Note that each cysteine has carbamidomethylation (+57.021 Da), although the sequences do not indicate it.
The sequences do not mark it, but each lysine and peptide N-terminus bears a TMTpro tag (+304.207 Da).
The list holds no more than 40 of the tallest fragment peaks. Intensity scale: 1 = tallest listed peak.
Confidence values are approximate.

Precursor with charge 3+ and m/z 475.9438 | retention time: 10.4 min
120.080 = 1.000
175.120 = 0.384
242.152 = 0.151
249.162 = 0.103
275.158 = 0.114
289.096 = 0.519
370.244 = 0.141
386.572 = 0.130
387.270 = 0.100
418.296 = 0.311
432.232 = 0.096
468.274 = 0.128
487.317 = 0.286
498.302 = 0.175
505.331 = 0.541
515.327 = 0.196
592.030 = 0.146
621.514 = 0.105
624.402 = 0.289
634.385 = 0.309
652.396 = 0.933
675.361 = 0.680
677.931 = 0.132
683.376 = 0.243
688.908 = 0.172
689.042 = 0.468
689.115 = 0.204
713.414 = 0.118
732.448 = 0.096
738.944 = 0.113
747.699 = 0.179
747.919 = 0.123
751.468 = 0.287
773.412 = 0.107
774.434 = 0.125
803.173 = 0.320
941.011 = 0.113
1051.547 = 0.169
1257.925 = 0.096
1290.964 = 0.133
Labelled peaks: 175.120 -> y1 +R; 387.270 -> y3 +IV; 515.327 -> y4 +Q; 675.361 -> y5 +C; 774.434 -> y6 +V; 418.296 -> b1 +I; 505.331 -> b2 +S; 652.396 -> b3 +F; 751.468 -> b4 +V; 370.244 -> y3-NH3; 498.302 -> y4-NH3; 487.317 -> b2-H2O; 634.385 -> b3-H2O; 624.402 -> a3; 713.414 -> precursor++; 242.152 -> internal-QI; 289.096 -> internal-CQ; 120.080 -> F immonium
Potential peptides:
1. ISFVCQIVR 99%
PTMs: only the fixed ones
Monoisotopic mass: 1424.8134 Da
Share of listed intensity explained: 65%
From protein: Dedicator of cytokinesis protein 1 (DOCK1, Q14185)
Protein positions: 295-303
Organism: Homo sapiens

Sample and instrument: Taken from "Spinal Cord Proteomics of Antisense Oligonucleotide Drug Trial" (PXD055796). Material from Homo sapiens was analysed. Recorded for this sample: run type: fraction series; material: spinal cord tissue; extract: high-pH reversed-phase peptide fraction; fraction: 28. Enzymatic digestion was performed using trypsin. MS/MS on Orbitrap Astral, fragmentation by HCD.